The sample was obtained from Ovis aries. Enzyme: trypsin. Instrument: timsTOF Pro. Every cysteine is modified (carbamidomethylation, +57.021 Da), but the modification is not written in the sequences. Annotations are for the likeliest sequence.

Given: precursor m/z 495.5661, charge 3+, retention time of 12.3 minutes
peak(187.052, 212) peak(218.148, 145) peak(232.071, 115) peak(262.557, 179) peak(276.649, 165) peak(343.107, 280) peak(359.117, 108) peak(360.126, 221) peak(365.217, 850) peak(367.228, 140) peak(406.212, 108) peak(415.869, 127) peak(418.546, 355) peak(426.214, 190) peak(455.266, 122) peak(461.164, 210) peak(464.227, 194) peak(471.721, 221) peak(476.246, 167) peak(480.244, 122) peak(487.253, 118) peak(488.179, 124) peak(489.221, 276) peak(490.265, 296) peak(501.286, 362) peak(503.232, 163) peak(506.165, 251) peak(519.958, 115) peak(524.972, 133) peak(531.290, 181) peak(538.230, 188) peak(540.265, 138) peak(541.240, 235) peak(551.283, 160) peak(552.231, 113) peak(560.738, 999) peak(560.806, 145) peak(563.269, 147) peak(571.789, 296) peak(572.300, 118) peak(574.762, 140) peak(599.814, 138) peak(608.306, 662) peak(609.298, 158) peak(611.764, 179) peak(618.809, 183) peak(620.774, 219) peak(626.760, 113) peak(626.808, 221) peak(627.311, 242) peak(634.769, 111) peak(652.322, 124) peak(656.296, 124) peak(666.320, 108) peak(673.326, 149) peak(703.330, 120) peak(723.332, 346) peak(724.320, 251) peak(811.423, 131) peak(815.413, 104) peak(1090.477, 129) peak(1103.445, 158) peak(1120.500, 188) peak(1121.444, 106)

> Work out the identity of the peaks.
218.148 is y2 | 232.071 is b2 | 343.107 is b3 | 359.117 is int DGAD | 365.217 is y3 | 418.546 is y11+++ | 426.214 is y8++ | 480.244 is y4 | 490.265 is y9++ | 503.232 is b9++ | 506.165 is b4 | 531.290 is int Q(-17.03)YKK | 551.283 is y5 | 552.231 is b10-NH3++ | 560.738 is b10++ | 571.789 is y10++ | 608.306 is y6 | 618.809 is y11-NH3++ | 627.311 is y11++ | 723.332 is y7 | 1103.445 is b10-NH3

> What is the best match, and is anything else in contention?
{"CAQ(-17.03)YKKDGADFAK": "90%"}